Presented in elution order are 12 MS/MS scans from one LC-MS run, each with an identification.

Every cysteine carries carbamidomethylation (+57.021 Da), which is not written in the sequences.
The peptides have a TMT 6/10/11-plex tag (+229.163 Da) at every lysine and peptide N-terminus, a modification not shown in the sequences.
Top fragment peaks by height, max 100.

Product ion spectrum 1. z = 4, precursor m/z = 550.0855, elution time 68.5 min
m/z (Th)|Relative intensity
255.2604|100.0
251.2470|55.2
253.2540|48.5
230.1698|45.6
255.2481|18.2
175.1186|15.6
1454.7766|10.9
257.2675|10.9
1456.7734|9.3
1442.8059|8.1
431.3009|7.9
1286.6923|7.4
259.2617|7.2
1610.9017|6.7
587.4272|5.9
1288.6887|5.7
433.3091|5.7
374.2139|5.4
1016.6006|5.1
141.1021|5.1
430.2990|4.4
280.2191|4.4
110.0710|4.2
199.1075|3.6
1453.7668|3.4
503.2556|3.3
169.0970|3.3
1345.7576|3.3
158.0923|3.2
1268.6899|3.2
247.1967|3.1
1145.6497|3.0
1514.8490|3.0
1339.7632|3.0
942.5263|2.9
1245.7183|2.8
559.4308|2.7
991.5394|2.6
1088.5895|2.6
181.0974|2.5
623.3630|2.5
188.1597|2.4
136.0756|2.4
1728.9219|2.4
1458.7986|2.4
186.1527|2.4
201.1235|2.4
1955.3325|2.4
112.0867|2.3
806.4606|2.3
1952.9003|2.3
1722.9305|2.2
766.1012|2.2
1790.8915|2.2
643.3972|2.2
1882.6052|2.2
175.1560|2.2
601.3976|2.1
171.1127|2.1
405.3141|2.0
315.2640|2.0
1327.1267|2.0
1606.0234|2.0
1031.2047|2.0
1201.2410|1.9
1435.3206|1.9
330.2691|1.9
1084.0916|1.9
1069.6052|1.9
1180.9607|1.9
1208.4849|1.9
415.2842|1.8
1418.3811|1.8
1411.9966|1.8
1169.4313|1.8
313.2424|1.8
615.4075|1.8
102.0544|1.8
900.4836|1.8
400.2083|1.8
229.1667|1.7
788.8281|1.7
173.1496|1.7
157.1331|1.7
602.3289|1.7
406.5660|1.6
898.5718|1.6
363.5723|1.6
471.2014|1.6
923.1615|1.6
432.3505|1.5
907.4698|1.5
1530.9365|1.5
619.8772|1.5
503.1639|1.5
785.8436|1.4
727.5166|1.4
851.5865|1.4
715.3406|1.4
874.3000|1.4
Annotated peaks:
mz,ion
230.1698,cleaved tag
175.1186,y1
1442.8059,y11
1610.9017,y13
587.4272,b1
374.2139,y3
1016.6006,y7
503.2556,y4
1345.7576,y10
158.0923,y1-NH3
1145.6497,y8
559.4308,a1
112.0867,immonium R-NH3
102.0544,immonium E
602.3289,y5
619.8772,b8++
727.5166,a3
Peptide candidates: {"KPAPTVEGKVEQAR": "very likely, 90%"}
Theoretical neutral mass: 2196.3199 Da
Matched intensity: 21%
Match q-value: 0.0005

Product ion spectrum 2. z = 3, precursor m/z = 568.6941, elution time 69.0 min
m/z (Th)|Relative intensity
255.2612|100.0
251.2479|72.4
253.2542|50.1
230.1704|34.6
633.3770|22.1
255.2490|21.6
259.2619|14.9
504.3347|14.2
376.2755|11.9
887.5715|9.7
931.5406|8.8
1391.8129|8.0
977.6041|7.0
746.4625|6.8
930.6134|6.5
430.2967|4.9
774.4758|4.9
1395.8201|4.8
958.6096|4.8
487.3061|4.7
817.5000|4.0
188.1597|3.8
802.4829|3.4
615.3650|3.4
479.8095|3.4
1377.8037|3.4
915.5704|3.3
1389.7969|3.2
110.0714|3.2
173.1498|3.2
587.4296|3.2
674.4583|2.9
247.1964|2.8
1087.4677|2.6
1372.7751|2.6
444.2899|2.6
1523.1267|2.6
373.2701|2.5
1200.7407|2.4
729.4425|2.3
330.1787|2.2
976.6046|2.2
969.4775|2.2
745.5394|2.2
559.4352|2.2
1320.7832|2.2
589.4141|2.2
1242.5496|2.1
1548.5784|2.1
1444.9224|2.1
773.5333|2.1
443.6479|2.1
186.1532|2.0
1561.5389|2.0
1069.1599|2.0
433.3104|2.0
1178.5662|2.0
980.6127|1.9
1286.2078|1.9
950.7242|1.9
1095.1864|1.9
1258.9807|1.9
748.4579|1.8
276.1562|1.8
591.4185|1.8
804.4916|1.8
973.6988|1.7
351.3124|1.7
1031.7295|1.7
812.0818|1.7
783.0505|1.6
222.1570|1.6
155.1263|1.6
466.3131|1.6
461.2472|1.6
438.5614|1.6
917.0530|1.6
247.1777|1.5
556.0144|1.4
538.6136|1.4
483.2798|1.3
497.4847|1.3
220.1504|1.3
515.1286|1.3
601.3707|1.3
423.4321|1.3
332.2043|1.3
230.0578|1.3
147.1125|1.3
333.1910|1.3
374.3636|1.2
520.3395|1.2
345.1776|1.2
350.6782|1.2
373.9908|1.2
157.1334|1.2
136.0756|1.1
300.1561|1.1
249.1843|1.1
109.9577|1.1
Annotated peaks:
mz,ion
230.1704,cleaved tag
633.3770,y3
504.3347,y2
376.2755,y1
887.5715,b4
931.5406,y6
746.4625,y4
930.6134,a5
958.6096,b5
487.3061,y2-NH3
817.5000,y5
615.3650,y3-H2O
479.8095,b5++
587.4296,b1
674.4583,b2
444.2899,b4++
1200.7407,b7
729.4425,y4-NH3
745.5394,a3
559.4352,a1
773.5333,b3
Peptide candidates: {"KSVNAIEQK": "near certain, 99%"}
Theoretical neutral mass: 1703.0550 Da
Matched intensity: 27%
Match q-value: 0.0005

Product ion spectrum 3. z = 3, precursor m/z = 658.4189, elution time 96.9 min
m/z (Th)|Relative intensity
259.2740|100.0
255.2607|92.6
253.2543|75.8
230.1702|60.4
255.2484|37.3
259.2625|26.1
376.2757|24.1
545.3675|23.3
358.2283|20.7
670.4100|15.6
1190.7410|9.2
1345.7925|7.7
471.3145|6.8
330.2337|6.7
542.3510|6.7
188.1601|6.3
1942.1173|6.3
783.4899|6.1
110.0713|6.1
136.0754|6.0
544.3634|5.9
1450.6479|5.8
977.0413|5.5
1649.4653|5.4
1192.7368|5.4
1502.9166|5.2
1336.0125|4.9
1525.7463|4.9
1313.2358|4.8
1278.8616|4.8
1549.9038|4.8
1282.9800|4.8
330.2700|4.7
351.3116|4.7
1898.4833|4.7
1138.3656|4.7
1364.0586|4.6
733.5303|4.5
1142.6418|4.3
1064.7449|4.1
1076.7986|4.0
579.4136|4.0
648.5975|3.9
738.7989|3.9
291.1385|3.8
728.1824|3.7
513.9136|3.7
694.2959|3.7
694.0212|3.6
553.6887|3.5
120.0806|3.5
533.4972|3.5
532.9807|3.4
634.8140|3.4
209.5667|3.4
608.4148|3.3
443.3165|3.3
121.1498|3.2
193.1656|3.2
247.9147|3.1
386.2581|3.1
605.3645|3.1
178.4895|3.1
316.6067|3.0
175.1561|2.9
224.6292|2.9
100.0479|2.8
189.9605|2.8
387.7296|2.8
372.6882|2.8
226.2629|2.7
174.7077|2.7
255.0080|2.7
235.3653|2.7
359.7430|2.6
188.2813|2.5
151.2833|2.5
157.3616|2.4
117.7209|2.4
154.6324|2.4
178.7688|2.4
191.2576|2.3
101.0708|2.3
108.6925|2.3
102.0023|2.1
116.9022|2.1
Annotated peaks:
mz,ion
230.1702,cleaved tag
376.2757,y1
358.2283,b1
670.4100,b4
1190.7410,y6
471.3145,b2
330.2337,a1
542.3510,b3
783.4899,b5
1502.9166,y9
733.5303,y2
443.3165,a2
101.0708,immonium Q
Peptide candidates: {"QIAQITEQVKK": "very likely, 90%"}
Theoretical neutral mass: 1972.2289 Da
Matched intensity: 22%
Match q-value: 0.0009

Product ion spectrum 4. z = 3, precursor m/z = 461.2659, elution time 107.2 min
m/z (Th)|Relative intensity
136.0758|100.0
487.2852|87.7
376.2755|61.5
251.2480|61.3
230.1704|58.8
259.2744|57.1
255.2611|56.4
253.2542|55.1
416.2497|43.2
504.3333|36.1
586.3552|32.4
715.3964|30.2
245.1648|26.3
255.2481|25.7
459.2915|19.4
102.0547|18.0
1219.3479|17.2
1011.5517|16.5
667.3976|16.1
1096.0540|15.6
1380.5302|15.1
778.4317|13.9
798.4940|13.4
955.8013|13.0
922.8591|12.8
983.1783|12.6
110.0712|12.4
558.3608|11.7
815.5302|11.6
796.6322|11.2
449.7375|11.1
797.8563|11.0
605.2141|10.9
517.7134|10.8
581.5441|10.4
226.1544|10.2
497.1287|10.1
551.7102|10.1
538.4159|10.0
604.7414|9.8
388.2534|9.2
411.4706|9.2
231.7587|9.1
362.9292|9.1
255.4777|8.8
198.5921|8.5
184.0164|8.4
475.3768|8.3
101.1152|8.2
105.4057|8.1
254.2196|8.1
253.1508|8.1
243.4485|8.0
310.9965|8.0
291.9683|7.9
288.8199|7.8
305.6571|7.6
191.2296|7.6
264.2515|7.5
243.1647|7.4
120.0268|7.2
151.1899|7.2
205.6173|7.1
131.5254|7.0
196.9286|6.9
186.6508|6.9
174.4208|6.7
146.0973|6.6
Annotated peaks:
mz,ion
136.0758,immonium Y
487.2852,b2
376.2755,y1
230.1704,cleaved tag
416.2497,b1
504.3333,y2
586.3552,b3
715.3964,b4
459.2915,a2
102.0547,immonium E
667.3976,y3
778.4317,y4-H2O
558.3608,a3
388.2534,a1
Peptide candidates: {"WAVEYQK": "very likely, 90%"}
Theoretical neutral mass: 1380.7807 Da
Matched intensity: 42%
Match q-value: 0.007

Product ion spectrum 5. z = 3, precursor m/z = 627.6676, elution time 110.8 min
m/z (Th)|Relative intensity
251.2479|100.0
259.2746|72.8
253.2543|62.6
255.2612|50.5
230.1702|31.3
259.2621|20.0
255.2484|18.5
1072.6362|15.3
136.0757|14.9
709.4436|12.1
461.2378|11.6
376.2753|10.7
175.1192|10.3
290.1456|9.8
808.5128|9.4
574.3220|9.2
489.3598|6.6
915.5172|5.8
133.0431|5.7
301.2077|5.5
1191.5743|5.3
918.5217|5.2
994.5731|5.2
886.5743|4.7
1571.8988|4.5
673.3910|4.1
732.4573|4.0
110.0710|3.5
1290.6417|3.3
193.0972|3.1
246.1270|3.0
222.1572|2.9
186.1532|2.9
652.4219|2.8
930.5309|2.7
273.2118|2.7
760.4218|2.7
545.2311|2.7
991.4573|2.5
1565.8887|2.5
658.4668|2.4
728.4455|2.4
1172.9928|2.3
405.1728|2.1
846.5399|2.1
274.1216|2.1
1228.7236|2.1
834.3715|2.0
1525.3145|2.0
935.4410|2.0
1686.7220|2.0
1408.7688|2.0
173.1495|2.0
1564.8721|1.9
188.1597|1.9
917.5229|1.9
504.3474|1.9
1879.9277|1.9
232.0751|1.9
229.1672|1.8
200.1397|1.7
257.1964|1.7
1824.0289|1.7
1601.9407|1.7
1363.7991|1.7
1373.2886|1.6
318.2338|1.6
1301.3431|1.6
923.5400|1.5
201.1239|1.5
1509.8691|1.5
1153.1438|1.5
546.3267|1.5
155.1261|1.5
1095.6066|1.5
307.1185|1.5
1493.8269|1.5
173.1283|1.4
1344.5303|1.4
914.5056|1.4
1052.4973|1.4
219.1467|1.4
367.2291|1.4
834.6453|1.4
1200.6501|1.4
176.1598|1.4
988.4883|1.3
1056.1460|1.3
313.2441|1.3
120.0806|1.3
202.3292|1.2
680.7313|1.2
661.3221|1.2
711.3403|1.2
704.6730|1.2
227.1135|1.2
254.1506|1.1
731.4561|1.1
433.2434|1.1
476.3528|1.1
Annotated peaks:
mz,ion
230.1702,cleaved tag
136.0757,immonium Y
461.2378,b2
175.1192,y1
290.1456,y2
574.3220,b3
133.0431,immonium C(cam)
301.2077,b1
1191.5743,y10-NH3
673.3910,b4
1290.6417,y11-NH3
930.5309,b7
273.2118,a1
760.4218,b5
991.4573,y8-NH3
405.1728,y3
546.3267,a3
433.2434,a2
Peptide candidates: {"ACLVSLGYNIRDDR": "very likely, 90%"}
Theoretical neutral mass: 1879.9777 Da
Matched intensity: 19%
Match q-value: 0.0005
Apparently also in the isolation window: AKLDADVGYLK, charge 3, m/z 627.39; its peaks: y1 376.2753, y2 489.3598, y3 652.4219, b2 658.4668, y4 709.4436, y5 808.5128, b4 886.5743, y6 923.5400, y7 994.5731, b6 1072.6362, b8 1228.7236

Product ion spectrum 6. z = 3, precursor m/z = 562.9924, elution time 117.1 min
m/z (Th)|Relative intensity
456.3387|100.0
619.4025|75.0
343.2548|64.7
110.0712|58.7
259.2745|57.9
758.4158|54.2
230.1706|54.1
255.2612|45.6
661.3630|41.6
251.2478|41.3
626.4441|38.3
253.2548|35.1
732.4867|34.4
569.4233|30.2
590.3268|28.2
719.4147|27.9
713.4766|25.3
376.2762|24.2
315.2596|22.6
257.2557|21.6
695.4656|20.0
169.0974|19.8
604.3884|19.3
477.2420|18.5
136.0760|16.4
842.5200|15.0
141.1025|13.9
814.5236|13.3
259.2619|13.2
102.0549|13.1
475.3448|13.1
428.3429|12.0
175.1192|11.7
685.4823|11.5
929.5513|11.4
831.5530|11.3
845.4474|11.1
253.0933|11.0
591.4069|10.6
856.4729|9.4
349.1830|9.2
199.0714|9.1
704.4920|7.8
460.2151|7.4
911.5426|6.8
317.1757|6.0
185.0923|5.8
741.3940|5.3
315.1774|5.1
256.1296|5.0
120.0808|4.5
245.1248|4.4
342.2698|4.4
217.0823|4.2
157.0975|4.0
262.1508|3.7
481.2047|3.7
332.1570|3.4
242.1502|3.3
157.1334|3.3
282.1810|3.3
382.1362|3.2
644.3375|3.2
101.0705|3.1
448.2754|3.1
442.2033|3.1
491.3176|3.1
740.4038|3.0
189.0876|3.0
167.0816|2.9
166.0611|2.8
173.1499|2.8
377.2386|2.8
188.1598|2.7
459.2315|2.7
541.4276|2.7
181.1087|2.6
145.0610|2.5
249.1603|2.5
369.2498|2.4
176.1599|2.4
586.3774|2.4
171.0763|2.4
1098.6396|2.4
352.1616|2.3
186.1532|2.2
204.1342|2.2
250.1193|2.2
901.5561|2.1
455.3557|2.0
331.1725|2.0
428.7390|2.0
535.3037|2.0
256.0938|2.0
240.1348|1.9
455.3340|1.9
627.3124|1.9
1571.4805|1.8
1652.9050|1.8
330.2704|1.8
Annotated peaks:
mz,ion
456.3387,b2
343.2548,b1
758.4158,y7
230.1706,cleaved tag
661.3630,y6
626.4441,b4
569.4233,b3
590.3268,y5
713.4766,b5
315.2596,a1
695.4656,b5-H2O
169.0974,int PA
477.2420,y4
842.5200,b6
141.1025,int PA-CO
814.5236,a6
102.0549,immonium E
428.3429,a2
175.1192,y1
685.4823,a5
929.5513,b7
845.4474,y8
349.1830,y3
199.0714,int SE-H2O
460.2151,y4-NH3
911.5426,b7-H2O
185.0923,int SP
741.3940,y7-NH3
256.1296,int SPA
245.1248,y2-NH3
217.0823,int SE
157.0975,int SP-CO
262.1508,y2
332.1570,y3-NH3
242.1502,int IQ
282.1810,int PAI
644.3375,y6-NH3
101.0705,immonium Q
740.4038,y7-H2O
189.0876,int SE-CO
167.0816,int SP-H2O
459.2315,y4-H2O
541.4276,a3
145.0610,int GS
901.5561,a7
331.1725,y3-H2O
Peptide candidates: {"LLLGSESPAIQSSR": "near certain, 99%"}
Theoretical neutral mass: 1685.9515 Da
Matched intensity: 54%
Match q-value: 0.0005
Apparently also in the isolation window: IIYIVHDEVK, charge 3, m/z 563.01; its peaks: y1 376.2762, y2 475.3448, y3 604.3884, b3 619.4025, y4 719.4147, b4 732.4867, b5 831.5530, y5 856.4729

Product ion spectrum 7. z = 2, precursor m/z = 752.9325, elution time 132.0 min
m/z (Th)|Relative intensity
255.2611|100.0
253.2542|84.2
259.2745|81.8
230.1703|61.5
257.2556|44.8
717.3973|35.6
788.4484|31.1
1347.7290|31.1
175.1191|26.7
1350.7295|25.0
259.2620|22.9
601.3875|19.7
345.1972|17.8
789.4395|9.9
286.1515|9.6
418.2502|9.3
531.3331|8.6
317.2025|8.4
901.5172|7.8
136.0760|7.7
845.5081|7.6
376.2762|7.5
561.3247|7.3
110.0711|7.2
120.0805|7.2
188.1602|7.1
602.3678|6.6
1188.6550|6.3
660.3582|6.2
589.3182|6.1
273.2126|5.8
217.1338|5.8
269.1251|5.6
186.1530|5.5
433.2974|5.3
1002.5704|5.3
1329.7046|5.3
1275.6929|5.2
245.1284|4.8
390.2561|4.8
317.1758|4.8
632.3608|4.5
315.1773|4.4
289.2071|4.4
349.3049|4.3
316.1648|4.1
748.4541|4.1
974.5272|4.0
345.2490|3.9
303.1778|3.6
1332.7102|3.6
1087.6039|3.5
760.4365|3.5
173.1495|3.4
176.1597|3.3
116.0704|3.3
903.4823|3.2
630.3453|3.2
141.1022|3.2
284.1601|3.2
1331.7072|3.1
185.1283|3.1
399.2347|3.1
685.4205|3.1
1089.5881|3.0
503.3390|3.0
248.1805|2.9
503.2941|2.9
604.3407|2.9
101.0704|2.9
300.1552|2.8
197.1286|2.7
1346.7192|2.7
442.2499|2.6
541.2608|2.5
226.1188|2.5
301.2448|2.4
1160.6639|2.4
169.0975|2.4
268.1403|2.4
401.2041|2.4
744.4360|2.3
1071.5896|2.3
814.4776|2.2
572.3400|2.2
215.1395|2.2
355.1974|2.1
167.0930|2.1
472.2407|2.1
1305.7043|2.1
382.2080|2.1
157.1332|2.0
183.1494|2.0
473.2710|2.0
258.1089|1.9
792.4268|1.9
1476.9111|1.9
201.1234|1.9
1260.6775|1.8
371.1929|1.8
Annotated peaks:
mz,ion
230.1703,cleaved tag
601.3875,y4
345.1972,b1
317.2025,a1
845.5081,y6
376.2762,y1
561.3247,a3
120.0805,immonium F
660.3582,b4
589.3182,b3
433.2974,y2
632.3608,a4
748.4541,y5
442.2499,b2
1160.6639,y9
Peptide candidates: {"DPFAPFPAGK": "very likely, 90%"}
Theoretical neutral mass: 1503.8491 Da
Matched intensity: 18%
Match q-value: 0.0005

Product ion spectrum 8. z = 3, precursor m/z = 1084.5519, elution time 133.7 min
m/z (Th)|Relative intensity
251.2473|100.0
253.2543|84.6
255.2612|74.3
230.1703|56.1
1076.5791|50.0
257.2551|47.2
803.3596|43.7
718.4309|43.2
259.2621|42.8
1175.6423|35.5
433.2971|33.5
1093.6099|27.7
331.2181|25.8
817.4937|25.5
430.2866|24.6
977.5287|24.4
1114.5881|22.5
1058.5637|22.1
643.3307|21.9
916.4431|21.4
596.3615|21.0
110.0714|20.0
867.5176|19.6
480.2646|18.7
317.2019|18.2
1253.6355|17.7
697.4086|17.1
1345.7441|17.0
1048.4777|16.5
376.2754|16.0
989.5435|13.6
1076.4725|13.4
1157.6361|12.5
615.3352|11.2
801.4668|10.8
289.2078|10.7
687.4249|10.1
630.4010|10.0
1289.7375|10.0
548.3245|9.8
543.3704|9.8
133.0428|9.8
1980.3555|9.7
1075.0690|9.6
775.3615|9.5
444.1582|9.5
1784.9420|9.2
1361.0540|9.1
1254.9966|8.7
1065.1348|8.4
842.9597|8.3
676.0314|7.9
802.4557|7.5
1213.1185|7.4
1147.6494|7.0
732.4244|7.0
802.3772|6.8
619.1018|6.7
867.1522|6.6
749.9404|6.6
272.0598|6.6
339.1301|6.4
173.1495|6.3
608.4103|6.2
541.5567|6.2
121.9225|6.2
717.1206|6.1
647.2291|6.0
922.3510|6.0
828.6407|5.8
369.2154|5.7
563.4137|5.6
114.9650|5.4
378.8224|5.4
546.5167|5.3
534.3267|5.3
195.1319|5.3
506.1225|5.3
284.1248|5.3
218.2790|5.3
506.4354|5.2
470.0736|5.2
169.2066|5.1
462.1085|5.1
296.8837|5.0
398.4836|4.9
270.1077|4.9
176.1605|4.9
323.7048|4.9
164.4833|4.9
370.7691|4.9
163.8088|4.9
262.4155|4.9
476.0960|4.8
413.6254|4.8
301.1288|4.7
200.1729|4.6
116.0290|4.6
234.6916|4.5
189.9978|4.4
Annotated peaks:
mz,ion
230.1703,cleaved tag
1076.5791,b10
718.4309,y5
1175.6423,b11
433.2971,y2
331.2181,b1
817.4937,y6
430.2866,b2
977.5287,y7
1114.5881,y8
1058.5637,b10-H2O
110.0714,immonium H
480.2646,y7-H2O++
1345.7441,b13
376.2754,y1
989.5435,b9
1157.6361,b11-H2O
801.4668,b7
687.4249,b5
630.4010,b4
548.3245,y3
543.3704,b3
133.0428,immonium C(cam)
1147.6494,a11
270.1077,int GPD
Peptide candidates: {"TVLSGGGSTSVIGPDGSICYHCVGLDGK": "near certain, 99%"}
Theoretical neutral mass: 3250.6368 Da
Matched intensity: 36%
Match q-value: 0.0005

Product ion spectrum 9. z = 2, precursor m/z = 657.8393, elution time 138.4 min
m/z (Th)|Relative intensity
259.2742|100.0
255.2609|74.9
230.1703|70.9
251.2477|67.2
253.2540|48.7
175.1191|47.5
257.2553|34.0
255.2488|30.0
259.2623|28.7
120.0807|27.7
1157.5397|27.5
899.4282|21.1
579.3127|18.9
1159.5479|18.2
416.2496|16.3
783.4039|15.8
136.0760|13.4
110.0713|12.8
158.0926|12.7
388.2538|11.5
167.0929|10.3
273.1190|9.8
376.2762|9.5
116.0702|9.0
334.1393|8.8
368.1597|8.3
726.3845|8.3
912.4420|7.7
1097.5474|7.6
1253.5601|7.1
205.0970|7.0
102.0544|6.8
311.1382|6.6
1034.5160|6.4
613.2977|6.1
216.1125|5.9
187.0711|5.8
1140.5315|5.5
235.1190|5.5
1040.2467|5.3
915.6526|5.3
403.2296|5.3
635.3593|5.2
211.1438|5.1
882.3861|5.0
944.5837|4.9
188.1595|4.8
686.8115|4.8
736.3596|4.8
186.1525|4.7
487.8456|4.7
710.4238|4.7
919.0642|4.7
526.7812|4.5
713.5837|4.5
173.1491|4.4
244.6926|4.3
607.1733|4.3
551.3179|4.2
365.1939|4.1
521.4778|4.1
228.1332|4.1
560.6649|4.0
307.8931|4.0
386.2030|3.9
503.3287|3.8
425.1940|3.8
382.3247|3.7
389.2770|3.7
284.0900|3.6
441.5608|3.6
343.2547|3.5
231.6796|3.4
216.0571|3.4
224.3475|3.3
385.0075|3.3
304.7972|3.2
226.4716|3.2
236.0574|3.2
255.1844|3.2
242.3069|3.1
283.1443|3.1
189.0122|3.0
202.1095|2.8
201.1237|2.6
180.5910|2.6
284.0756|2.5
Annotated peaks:
mz,ion
230.1703,cleaved tag
175.1191,y1
120.0807,immonium F
899.4282,y7
579.3127,b2
416.2496,b1
783.4039,b4
136.0760,immonium Y
158.0926,y1-NH3
388.2538,a1
273.1190,y2-NH3
334.1393,int FGE
368.1597,int YFG
726.3845,b3
912.4420,b5
102.0544,immonium E
403.2296,y3
736.3596,y6
551.3179,a2
386.2030,y3-NH3
Peptide candidates: {"WYFGEIDR": "near certain, 99%"}
Theoretical neutral mass: 1313.6607 Da
Matched intensity: 31%
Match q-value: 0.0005

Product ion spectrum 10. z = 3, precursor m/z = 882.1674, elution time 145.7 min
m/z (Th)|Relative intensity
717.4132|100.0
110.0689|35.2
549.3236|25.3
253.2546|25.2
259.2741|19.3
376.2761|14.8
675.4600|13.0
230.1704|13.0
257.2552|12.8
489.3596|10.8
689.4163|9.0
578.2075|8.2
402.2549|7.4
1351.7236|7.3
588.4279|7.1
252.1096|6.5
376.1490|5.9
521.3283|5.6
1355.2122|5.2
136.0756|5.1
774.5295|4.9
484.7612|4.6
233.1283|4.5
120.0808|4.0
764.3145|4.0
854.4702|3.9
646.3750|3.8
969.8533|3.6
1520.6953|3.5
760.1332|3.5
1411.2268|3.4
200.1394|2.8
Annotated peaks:
mz,ion
717.4132,b5
110.0689,immonium H
549.3236,b3
376.2761,y1
675.4600,y4
230.1704,cleaved tag
489.3596,y2
689.4163,a5
578.2075,int PYDSD
402.2549,b2
1351.7236,y10
588.4279,y3
252.1096,int HN
376.1490,int PYD
521.3283,a3
136.0756,immonium Y
774.5295,y5
484.7612,b7++
120.0808,immonium F
854.4702,b6
646.3750,b4
Peptide candidates: {"ATFPAHNIIVPYDSDVSVLK": "near certain, 99%"}
Theoretical neutral mass: 2643.4678 Da
Matched intensity: 77%
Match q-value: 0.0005

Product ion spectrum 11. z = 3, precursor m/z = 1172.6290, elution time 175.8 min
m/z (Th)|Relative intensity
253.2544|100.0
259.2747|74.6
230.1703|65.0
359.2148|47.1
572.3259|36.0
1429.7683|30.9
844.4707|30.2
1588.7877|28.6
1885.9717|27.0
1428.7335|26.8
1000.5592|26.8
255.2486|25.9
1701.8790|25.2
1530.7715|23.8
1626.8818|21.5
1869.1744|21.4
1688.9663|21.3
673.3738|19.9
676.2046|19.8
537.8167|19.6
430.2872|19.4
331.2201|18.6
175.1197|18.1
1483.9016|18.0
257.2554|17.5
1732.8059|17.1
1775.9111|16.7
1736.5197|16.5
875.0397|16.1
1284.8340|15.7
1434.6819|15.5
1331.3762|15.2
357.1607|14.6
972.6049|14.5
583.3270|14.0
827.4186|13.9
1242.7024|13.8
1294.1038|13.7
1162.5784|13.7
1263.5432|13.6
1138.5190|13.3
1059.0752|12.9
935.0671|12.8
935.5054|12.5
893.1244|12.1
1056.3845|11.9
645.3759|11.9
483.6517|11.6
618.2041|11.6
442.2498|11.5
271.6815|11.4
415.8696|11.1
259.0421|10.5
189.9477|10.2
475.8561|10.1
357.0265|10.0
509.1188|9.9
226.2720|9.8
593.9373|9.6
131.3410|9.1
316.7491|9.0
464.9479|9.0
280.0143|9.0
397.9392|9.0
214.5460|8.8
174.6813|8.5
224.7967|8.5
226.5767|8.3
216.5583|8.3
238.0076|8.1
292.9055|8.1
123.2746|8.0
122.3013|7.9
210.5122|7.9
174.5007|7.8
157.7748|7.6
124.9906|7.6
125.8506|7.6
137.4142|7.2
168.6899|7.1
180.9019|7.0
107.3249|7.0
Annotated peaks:
mz,ion
230.1703,cleaved tag
359.2148,b1
572.3259,b3
844.4707,y7
1588.7877,y14
1885.9717,y17
1428.7335,y13
1000.5592,y9
1701.8790,y15
673.3738,b4
430.2872,a2
331.2201,a1
175.1197,y1
357.1607,int VPC
583.3270,int PCVLL
1242.7024,y11
645.3759,a4
Peptide candidates: {"EVNTPFGKPSDALICGEIEGVPCVLLSR": "very likely, 90%"}
Theoretical neutral mass: 3514.8570 Da
Matched intensity: 31%
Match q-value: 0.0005

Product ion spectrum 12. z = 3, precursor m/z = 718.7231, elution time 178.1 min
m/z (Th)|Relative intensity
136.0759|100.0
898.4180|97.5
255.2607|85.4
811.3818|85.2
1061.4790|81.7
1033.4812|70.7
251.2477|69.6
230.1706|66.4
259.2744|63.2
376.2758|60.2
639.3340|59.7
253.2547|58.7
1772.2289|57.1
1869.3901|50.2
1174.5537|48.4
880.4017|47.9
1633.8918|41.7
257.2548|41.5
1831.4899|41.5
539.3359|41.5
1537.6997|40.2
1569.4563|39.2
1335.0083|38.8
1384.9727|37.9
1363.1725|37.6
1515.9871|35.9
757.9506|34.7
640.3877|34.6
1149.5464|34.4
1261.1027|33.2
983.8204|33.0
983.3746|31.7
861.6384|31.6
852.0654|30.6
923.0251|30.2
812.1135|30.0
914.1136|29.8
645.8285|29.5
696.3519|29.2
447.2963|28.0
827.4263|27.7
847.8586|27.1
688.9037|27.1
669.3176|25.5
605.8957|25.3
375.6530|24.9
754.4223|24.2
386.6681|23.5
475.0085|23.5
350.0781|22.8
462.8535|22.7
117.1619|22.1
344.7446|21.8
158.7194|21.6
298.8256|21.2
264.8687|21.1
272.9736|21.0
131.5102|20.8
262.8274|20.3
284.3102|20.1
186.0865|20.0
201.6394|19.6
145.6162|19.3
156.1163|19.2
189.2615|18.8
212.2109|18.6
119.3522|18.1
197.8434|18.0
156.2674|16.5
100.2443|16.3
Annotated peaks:
mz,ion
136.0759,immonium Y
898.4180,b6
811.3818,b5
1061.4790,b7
1033.4812,a7
230.1706,cleaved tag
376.2758,y1
639.3340,b3
1174.5537,b8
880.4017,b6-H2O
539.3359,y2
640.3877,y3
696.3519,b4
754.4223,y4
Peptide candidates: {"FFDGDSYIILNTYK": "near certain, 99%"}
Theoretical neutral mass: 2153.1451 Da
Matched intensity: 33%
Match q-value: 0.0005

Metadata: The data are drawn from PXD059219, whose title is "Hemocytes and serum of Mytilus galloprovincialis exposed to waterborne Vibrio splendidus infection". The material is from Mytilus galloprovincialis. Digestion protease: trypsin. Acquired on LTQ Orbitrap Elite.